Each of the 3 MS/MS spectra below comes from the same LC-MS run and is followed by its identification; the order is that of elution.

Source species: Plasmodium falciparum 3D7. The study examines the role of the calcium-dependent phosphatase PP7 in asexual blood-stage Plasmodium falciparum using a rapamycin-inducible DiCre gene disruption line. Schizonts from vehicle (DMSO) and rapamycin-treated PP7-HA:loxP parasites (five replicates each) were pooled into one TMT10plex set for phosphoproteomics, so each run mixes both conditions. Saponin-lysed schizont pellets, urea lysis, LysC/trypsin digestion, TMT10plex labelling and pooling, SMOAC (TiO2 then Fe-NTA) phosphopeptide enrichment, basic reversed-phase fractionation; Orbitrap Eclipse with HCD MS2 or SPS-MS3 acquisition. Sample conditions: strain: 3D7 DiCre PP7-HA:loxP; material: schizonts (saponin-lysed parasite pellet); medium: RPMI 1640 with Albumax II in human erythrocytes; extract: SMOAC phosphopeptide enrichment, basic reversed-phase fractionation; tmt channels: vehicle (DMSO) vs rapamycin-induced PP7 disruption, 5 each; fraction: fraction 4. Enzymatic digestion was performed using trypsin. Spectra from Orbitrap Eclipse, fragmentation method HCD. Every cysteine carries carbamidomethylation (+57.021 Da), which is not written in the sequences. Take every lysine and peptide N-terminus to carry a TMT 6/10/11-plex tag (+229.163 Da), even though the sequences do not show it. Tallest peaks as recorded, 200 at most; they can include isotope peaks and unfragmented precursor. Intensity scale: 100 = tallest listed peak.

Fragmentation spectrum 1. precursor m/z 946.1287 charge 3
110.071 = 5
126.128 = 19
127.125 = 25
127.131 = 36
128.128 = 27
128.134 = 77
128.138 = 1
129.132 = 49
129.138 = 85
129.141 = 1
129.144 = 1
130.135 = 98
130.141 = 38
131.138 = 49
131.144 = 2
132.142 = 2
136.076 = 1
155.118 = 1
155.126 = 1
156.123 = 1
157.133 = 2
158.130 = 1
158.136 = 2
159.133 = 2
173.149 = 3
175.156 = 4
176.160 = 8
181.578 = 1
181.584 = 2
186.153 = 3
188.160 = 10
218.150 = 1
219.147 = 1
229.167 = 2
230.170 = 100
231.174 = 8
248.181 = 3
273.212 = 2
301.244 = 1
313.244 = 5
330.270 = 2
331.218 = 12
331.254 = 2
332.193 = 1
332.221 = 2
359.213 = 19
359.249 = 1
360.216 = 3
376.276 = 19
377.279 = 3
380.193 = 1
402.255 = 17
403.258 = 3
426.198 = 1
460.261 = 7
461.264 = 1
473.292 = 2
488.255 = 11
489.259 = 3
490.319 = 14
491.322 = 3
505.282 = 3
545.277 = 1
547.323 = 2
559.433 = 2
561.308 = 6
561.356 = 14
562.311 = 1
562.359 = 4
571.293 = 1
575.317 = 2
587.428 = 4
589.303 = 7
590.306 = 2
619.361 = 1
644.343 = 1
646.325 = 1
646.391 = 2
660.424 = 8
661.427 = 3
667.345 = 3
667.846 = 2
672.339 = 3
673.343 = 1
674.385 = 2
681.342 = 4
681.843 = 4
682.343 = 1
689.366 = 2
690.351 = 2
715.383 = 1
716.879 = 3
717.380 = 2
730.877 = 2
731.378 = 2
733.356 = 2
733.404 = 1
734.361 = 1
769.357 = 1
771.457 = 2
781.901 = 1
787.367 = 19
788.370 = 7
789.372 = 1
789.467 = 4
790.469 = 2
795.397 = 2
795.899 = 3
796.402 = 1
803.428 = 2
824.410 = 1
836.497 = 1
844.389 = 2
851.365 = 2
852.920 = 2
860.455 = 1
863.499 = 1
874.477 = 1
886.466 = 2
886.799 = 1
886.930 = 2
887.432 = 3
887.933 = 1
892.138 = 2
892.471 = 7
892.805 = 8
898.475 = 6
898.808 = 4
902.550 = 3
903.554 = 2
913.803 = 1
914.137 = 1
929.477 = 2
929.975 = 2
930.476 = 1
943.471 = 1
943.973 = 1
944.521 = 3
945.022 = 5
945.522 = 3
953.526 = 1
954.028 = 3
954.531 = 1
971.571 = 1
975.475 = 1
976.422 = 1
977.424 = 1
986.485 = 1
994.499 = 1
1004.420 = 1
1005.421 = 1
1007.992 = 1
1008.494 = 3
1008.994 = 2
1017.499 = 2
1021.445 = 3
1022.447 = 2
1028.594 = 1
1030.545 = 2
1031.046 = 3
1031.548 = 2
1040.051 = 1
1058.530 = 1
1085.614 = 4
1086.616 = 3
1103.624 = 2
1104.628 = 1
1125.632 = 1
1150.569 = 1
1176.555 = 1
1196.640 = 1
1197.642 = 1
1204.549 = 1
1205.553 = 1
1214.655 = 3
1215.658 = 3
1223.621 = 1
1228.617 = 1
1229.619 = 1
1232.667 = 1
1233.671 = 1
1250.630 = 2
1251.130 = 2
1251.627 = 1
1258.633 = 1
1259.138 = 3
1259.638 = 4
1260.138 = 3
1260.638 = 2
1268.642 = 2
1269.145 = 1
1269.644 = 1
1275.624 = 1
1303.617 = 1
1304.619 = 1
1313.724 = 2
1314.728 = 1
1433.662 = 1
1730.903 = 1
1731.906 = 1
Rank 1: EETM[+15.9949]NGCKVEGGS[+79.9663]LEVANK via the M+1 peak
ID confidence: good
Modified residues: oxidation on M4 and phosphorylation on S13 | Observed mass: 2835.364 Da (M+1 peak)
Peak assignments:
m/z 126.13: reporter ion
m/z 127.13: reporter ion
m/z 127.13: reporter ion
m/z 128.13: reporter ion
m/z 128.13: reporter ion
m/z 128.14: reporter ion
m/z 129.13: reporter ion
m/z 129.14: reporter ion
m/z 129.14: reporter ion
m/z 129.14: reporter ion
m/z 130.14: reporter ion
m/z 130.14: reporter ion
m/z 131.14: reporter ion
m/z 131.14: reporter ion
m/z 132.14: reporter ion M+1
m/z 230.17: whole tag
m/z 231.17: whole tag M+1
m/z 331.22: a1+
m/z 332.22: a1+ M+1
m/z 359.21: b1+
m/z 359.25: y1-NH3+
m/z 360.22: b1+ M+1
m/z 376.28: y1+
m/z 377.28: y1+ M+1
m/z 460.26: a2+
m/z 461.26: a2+ M+1
m/z 473.29: y2-NH3+
m/z 488.26: b2+
m/z 489.26: b2+ M+1
m/z 490.32: y2+
m/z 491.32: y2+ M+1
m/z 561.31: a3+
m/z 561.36: y3+
m/z 562.31: a3+ M+1
m/z 562.36: y3+ M+1
m/z 571.29: b3-H2O+
m/z 575.32: int. GCK
m/z 589.30: b3+
m/z 590.31: b3+ M+1
m/z 660.42: y4+
m/z 661.43: y4+ M+1
m/z 672.34: b4-CH4SO+
m/z 673.34: b4-CH4SO+ M+1
m/z 674.39: int. GCKV
m/z 771.46: y5-H2O+
m/z 789.47: y5+
m/z 790.47: y5+ M+1
m/z 902.55: y6+
m/z 903.55: y6+ M+1
m/z 944.52: y14-H3PO4++
m/z 945.02: y14-H3PO4++ M+1
m/z 945.52: y14-H3PO4++ M+2
m/z 971.57: y7-H3PO4+
m/z 1028.59: y8-H3PO4+
m/z 1085.61: y9-H3PO4+
m/z 1086.62: y9-H3PO4+ M+1
m/z 1214.66: y10-H3PO4+
m/z 1215.66: y10-H3PO4+ M+1
m/z 1313.72: y11-H3PO4+
m/z 1314.73: y11-H3PO4+ M+1

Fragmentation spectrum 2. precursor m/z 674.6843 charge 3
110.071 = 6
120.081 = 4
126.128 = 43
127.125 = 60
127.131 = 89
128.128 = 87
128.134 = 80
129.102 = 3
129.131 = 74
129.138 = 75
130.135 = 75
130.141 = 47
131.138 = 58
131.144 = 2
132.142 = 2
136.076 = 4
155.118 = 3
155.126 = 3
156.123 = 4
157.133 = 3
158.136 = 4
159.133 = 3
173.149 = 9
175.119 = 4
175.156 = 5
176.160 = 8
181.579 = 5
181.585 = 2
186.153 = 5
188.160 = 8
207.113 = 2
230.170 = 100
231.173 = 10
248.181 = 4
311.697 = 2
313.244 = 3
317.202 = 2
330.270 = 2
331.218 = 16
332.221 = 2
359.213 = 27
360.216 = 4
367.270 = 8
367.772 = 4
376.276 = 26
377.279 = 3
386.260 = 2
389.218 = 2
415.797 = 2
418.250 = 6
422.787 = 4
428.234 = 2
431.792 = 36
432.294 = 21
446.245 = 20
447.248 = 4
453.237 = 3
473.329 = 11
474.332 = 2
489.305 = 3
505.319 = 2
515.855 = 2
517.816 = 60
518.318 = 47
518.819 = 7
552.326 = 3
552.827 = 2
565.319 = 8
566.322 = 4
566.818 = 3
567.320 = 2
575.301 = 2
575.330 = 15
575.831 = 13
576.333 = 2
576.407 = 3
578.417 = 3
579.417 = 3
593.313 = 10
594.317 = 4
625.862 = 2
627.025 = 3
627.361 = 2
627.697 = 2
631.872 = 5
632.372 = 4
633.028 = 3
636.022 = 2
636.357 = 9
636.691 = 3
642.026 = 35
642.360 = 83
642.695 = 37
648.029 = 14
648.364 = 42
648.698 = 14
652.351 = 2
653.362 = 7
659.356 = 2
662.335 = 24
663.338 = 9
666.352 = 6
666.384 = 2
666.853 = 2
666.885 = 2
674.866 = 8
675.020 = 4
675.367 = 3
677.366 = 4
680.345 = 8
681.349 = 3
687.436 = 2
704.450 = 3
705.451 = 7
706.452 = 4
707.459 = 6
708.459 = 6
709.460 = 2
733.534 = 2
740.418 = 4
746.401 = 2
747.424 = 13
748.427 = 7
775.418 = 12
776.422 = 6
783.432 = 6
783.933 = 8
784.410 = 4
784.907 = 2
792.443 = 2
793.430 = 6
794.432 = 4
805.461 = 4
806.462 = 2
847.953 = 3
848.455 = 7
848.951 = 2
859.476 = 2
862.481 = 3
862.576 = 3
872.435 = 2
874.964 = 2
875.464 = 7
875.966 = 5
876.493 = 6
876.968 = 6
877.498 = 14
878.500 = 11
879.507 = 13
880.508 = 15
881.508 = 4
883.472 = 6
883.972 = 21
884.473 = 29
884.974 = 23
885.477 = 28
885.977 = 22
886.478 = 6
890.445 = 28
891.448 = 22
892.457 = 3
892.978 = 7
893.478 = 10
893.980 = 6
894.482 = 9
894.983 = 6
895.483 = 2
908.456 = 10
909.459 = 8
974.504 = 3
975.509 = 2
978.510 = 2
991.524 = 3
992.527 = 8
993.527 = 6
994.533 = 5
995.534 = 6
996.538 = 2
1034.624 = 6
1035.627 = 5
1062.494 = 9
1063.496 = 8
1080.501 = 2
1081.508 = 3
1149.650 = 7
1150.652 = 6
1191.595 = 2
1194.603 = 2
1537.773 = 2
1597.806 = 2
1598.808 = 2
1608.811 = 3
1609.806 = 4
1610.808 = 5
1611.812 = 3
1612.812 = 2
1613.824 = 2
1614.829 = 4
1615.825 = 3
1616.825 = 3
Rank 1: ESFS[+79.9663]IN[+0.9840]GDEKK
ID confidence: good
Modified residues: phosphorylation on S4 and deamidation on N6 | Observed mass: 2021.031 Da
Peak assignments:
m/z 120.08: F immonium
m/z 126.13: reporter ion
m/z 127.13: reporter ion
m/z 127.13: reporter ion
m/z 128.13: reporter ion
m/z 128.13: reporter ion
m/z 129.13: reporter ion
m/z 129.14: reporter ion
m/z 130.14: reporter ion
m/z 130.14: reporter ion
m/z 131.14: reporter ion
m/z 131.14: reporter ion
m/z 132.14: reporter ion M+1
m/z 230.17: whole tag
m/z 231.17: whole tag M+1
m/z 331.22: a1+
m/z 332.22: a1+ M+1
m/z 359.21: b1+
m/z 360.22: b1+ M+1
m/z 367.27: y2++
m/z 367.77: y2++ M+1
m/z 376.28: y1+
m/z 377.28: y1+ M+1
m/z 418.25: a2+
m/z 422.79: y3-H2O++
m/z 428.23: b2-H2O+
m/z 431.79: y3++
m/z 432.29: y3++ M+1
m/z 446.25: b2+
m/z 447.25: b2+ M+1
m/z 489.31: y4++
m/z 517.82: y5++
m/z 518.32: y5++ M+1
m/z 518.82: y5++ M+2
m/z 565.32: a3+
m/z 566.32: a3+ M+1
m/z 567.32: a3+ M+2
m/z 575.30: b3-H2O+
m/z 575.33: y6++
m/z 575.83: y6++ M+1
m/z 576.33: y6++ M+2
m/z 593.31: b3+
m/z 594.32: b3+ M+1
m/z 631.87: y7++
m/z 632.37: y7++ M+1
m/z 642.03: precursor-H3PO4+++
m/z 659.36: int. GDEK
m/z 662.34: b4-H3PO4+
m/z 663.34: b4-H3PO4+ M+1
m/z 666.38: y8-H3PO4++
m/z 666.89: y8-H3PO4++ M+1
m/z 733.53: y2+
m/z 775.42: b5-H3PO4+
m/z 776.42: b5-H3PO4+ M+1
m/z 783.43: y10-H3PO4++
m/z 783.93: y10-H3PO4++ M+1
m/z 862.58: y3+
m/z 890.45: b6-H3PO4+
m/z 891.45: b6-H3PO4+ M+1
m/z 892.46: b6-H3PO4+ M+2
m/z 1034.62: y5+
m/z 1035.63: y5+ M+1
m/z 1062.49: b8-H3PO4+
m/z 1063.50: b8-H3PO4+ M+1
m/z 1149.65: y6+
m/z 1150.65: y6+ M+1

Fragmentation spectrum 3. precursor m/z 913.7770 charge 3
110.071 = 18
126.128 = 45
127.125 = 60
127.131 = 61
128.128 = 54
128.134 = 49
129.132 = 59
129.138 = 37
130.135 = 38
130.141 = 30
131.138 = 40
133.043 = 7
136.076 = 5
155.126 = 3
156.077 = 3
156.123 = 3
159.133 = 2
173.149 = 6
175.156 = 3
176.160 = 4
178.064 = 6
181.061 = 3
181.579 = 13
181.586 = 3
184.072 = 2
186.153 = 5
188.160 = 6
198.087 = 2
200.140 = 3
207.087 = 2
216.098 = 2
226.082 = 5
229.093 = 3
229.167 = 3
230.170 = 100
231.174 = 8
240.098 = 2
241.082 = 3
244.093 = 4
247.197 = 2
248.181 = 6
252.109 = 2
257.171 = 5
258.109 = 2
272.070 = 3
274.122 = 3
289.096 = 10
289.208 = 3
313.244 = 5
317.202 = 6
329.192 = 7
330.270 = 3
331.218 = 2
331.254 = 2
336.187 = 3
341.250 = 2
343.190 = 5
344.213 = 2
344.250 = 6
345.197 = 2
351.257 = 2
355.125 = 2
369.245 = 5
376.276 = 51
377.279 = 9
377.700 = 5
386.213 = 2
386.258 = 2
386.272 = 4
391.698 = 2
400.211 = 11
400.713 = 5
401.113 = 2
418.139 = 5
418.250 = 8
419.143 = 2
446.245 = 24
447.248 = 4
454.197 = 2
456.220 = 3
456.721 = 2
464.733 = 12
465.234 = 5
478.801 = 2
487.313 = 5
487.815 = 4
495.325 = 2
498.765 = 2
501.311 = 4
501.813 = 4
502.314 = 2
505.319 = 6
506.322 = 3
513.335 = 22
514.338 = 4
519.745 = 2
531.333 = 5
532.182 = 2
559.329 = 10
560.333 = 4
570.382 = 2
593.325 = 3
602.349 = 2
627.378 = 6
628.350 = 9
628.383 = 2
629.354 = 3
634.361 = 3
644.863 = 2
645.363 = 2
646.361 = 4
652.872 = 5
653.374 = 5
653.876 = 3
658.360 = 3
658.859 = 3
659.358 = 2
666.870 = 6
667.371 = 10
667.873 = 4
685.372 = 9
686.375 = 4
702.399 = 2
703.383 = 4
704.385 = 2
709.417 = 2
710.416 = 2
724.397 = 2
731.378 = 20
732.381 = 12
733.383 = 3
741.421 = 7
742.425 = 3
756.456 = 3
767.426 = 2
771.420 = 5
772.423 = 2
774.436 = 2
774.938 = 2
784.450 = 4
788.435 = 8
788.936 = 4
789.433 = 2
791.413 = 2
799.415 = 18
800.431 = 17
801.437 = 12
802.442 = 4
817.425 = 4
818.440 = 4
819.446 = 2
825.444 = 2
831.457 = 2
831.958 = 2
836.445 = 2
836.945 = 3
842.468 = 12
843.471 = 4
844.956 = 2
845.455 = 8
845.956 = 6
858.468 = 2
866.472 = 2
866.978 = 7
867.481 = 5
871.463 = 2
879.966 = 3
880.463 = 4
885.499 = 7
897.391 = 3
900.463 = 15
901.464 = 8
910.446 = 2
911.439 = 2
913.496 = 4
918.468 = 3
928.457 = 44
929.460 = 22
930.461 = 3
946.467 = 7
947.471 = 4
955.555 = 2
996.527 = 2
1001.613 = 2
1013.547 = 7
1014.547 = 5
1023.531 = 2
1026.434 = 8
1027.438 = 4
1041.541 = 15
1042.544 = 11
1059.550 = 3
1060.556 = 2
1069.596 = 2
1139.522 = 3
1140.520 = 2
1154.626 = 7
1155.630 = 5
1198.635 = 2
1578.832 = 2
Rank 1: SEIS[+79.9663]GNEIICQENITNNHK via the M+1 peak
ID confidence: good
Alternatives: SEIS[+79.9663]GNEIICQEN[+0.9840]ITNNHK (speculative)
A deamidated peptide is hard to tell from a heavier isotope of the unmodified one.
Modified residues: phosphorylation on S4 | Observed mass: 2738.309 Da (M+1 peak)
Peak assignments under the best match:
m/z 110.07: H immonium
m/z 126.13: reporter ion
m/z 127.13: reporter ion
m/z 127.13: reporter ion
m/z 128.13: reporter ion
m/z 128.13: reporter ion
m/z 129.13: reporter ion
m/z 129.14: reporter ion
m/z 130.14: reporter ion
m/z 130.14: reporter ion
m/z 131.14: reporter ion
m/z 133.04: C(cam) immonium
m/z 230.17: whole tag
m/z 231.17: whole tag M+1
m/z 257.17: y2++
m/z 289.21: a1+
m/z 317.20: b1+
m/z 376.28: y1+
m/z 377.28: y1+ M+1
m/z 418.14: int. CQE
m/z 418.25: a2+
m/z 419.14: int. CQE M+1
m/z 446.25: b2+
m/z 447.25: b2+ M+1
m/z 495.33: y2-H2O+
m/z 513.34: y2+
m/z 514.34: y2+ M+1
m/z 531.33: a3+
m/z 532.18: int. CQEN
m/z 559.33: b3+
m/z 560.33: b3+ M+1
m/z 627.38: y3+
m/z 628.35: b4-H3PO4+
m/z 628.38: y3+ M+1
m/z 629.35: b4-H3PO4+ M+1
m/z 685.37: b5-H3PO4+
m/z 686.38: b5-H3PO4+ M+1
m/z 724.40: y4-NH3+
m/z 741.42: y4+
m/z 742.43: y4+ M+1
m/z 799.42: b6-H3PO4+
m/z 825.44: y5-NH3+
m/z 842.47: y5+
m/z 843.47: y5+ M+1
m/z 897.39: b6+
m/z 928.46: b7-H3PO4+
m/z 929.46: b7-H3PO4+ M+1
m/z 930.46: b7-H3PO4+ M+2
m/z 955.56: y6+
m/z 1026.43: b7+
m/z 1027.44: b7+ M+1
m/z 1041.54: b8-H3PO4+
m/z 1042.54: b8-H3PO4+ M+1
m/z 1069.60: y7+
m/z 1139.52: b8+
m/z 1140.52: b8+ M+1
m/z 1154.63: b9-H3PO4+
m/z 1155.63: b9-H3PO4+ M+1
m/z 1198.64: y8+